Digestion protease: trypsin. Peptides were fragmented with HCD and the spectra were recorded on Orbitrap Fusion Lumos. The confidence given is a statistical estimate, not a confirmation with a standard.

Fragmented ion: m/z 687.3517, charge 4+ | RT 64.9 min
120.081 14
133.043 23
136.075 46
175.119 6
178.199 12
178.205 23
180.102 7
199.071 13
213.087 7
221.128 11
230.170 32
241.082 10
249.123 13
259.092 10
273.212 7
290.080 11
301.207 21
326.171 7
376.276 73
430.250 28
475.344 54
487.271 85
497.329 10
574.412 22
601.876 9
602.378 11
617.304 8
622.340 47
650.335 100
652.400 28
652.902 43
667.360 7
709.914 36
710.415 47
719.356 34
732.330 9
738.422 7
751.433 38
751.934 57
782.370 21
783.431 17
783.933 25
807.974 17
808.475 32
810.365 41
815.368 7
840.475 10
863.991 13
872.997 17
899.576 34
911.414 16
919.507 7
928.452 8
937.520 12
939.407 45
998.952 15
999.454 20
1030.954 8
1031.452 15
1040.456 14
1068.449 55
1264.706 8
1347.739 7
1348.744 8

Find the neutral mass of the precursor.
The value is 2745.378 Da, the product of (m/z − 1.00728) and 4.

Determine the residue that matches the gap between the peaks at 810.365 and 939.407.
The gap equals 129.042 and corresponds to glutamate (E), which has a residue mass of 129.043.

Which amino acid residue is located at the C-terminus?
It is lysine (K).

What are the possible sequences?
1) [TMT6plex]-AEGYC[Carbamidomethyl]EELM[Oxidation]DTFRPDIVVK[TMT6plex]	firm

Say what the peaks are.
376.276 = y1; 475.344 = y2; 574.412 = y3; 899.576 = y6; 601.876 = y8 2+; 652.400 = y9 2+; 709.914 = y10 2+; 783.431 = y11 2+; 301.207 = b1; 430.250 = b2; 487.271 = b3; 650.335 = b4; 810.365 = b5; 939.407 = b6; 1068.449 = b7; 751.433 = y11-CH4SO 2+; 273.212 = a1; 622.340 = a4; 782.370 = a5; 911.414 = a6; 1040.456 = a7; 213.087 = int. PD; 221.128 = int. TF-CO; 241.082 = int. EE-H2O; 249.123 = int. TF; 259.092 = int. EE; 290.080 = int. C[Carbamidomethyl]E; 326.171 = int. PDI; 120.081 = Imm-F; 133.043 = Imm-C(cam); 136.075 = Imm-Y; 230.170 = tag ion; 602.378 = y8 2+ iso1; 652.902 = y9 2+ iso1; 710.415 = y10 2+ iso1; 751.934 = y11-CH4SO 2+ iso1; 783.933 = y11 2+ iso1

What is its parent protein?
F-box only protein 6 (Fbxo6, Q9QZN4), residues 141 to 159.

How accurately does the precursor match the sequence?
The error is +0.6 ppm relative to the theoretical m/z of 687.3513.

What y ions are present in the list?
y1, y2, y3, y6, y8, y9, y10 and y11.

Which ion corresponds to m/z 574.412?
The peak at m/z 574.412 comes from y3, that is, the last 3 residues (VVK), charge 1+.